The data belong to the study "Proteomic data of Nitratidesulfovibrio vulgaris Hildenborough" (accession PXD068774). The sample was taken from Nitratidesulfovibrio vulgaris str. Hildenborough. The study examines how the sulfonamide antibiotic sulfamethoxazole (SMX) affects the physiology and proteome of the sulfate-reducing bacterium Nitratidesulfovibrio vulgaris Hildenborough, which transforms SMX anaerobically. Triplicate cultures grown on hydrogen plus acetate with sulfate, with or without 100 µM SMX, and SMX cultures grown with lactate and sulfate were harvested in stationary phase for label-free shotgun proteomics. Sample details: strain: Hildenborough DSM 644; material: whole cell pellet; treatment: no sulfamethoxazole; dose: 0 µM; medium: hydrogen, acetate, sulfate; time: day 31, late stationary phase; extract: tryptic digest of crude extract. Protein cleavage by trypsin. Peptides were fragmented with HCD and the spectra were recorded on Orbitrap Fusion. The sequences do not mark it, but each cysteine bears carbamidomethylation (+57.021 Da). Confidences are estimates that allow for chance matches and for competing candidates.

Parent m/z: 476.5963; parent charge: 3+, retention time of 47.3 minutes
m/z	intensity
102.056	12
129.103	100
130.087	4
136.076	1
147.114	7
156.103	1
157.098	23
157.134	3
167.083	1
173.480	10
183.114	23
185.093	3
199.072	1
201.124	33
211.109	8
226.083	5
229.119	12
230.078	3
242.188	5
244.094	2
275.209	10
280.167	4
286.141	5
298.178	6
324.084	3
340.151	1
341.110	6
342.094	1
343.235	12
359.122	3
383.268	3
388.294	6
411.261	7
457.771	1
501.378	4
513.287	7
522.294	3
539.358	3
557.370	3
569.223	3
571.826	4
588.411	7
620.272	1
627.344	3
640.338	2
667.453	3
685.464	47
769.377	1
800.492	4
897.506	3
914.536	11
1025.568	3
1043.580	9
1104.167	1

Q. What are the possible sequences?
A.
1. GVEVENDPSLLKK [confident]

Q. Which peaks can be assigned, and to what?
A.
ion	m/z
y1	147.11
y2	275.21
y3	388.29
y4	501.38
y5	588.41
y6	685.46
y6^2	343.24
y7	800.49
y8	914.54
y8^2	457.77
y9	1043.58
y9^2	522.29
y10^2	571.83
b2	157.10
b3	286.14
y1-NH3	130.09
y6-H2O	667.45
y8-NH3	897.51
y9-H2O	1025.57
y9-H2O^2	513.29
y11-H2O^2	627.34
a2	129.10
internal PS-H2O	167.08
internal SL-H2O	183.11
internal PS	185.09
internal SL	201.12
internal VE-H2O	211.11
internal EN-H2O	226.08
internal VE	229.12
internal ND	230.08
internal LK	242.19
internal EN	244.09
internal PSL-H2O	280.17
internal PSL	298.18
internal END-H2O	341.11
internal END	359.12
internal PSLL	411.26
internal PSLLK	539.36
imm E	102.06

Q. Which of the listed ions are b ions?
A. b2 and b3.

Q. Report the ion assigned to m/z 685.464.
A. The peak at m/z 685.464 is assigned to y6, which represents the last 6 residues (PSLLKK), charge 1+.

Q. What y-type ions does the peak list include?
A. y1, y2, y3, y4, y5, y6, y7, y8, y9 and y10.

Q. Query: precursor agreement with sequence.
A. Error +0.2 ppm vs. calculated m/z 476.5962.